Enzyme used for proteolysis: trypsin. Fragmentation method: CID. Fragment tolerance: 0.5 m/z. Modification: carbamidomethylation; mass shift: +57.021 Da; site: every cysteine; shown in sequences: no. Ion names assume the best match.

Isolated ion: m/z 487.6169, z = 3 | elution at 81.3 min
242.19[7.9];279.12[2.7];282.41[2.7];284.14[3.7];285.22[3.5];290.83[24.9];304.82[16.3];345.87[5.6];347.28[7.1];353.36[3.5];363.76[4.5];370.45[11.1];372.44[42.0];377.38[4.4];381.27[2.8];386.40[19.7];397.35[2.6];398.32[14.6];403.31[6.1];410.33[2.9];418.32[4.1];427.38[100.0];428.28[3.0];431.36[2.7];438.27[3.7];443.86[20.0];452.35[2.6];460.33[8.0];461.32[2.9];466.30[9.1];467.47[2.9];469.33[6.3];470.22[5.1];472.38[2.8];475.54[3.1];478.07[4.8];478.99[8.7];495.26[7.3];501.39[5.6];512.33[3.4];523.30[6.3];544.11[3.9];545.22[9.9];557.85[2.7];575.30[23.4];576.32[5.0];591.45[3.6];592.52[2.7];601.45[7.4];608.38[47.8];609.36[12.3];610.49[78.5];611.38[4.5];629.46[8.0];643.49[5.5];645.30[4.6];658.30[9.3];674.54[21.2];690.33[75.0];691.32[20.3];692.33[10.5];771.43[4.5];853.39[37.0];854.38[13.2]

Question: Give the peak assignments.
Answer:
347.28  y3 +TVK
460.33  y4 +L
575.30  y5 +D
690.33  y6 +D
853.39  y7 +Y
427.38  y7++
512.33  y9++ +GL
610.49  y11++ +PV
674.54  y12++ +K
242.19  b2 +IK
438.27  b4 +PV
495.26  b5 +G
304.82  b6++ +L
771.43  b7 +Y
386.40  b7++
443.86  b8++ +D
557.85  b10++ +DL
658.30  b12++ +TV
608.38  b6 or b11++
461.32  y4 isotope
576.32  y5 isotope
691.32  y6 isotope
854.38  y7 isotope

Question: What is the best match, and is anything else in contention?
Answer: IKPVGLYDDLTVK [confident]